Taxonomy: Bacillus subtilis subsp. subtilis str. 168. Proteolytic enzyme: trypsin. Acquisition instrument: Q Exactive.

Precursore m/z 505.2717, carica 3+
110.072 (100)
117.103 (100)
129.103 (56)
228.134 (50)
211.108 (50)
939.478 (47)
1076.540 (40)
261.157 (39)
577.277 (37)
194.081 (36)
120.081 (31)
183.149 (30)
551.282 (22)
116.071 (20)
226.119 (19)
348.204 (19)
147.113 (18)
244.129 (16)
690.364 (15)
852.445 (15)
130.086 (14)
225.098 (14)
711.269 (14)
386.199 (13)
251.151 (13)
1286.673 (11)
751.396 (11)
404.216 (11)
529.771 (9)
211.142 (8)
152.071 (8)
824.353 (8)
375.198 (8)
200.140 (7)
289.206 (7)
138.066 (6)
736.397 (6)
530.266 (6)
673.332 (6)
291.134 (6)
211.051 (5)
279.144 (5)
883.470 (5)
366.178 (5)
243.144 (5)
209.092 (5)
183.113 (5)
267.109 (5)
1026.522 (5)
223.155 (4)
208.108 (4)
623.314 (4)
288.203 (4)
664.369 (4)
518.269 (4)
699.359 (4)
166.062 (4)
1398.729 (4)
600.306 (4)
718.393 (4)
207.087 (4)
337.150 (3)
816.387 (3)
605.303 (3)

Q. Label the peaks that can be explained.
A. 147.113 [y1 +K], 261.157 [y2 +N], 404.216 [y3 +E(+14.02)], 551.282 [y4 +F], 664.369 [y5 +L], 751.396 [y6 +S], 852.445 [y7 +T], 939.478 [y8 +S], 1076.540 [y9 +H], 1286.673 [y11 +PL], 228.134 [b2 +VQ], 129.103 [y1-H2O], 130.086 [y1-NH3], 243.144 [y2-H2O], 244.129 [y2-NH3], 386.199 [y3-H2O], 529.771 [y9-H2O++], 699.359 [y12-NH3++], 211.108 [b2-NH3], 200.140 [a2], 183.149 [int(PL-CO)], 207.087 [int(HS-H2O)], 211.142 [int(PL)], 223.155 [int(LH-CO)], 225.098 [int(HS)], 226.119 [int(QP)], 251.151 [int(LH)], 291.134 [int(FE(+14.02))], 348.204 [int(PLH)], 623.314 [int(PLHSTS)], 110.072 [Imm-H], 120.081 [Imm-F]

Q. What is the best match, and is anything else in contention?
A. VQPLHSTSLFE(+14.02)NK (probable)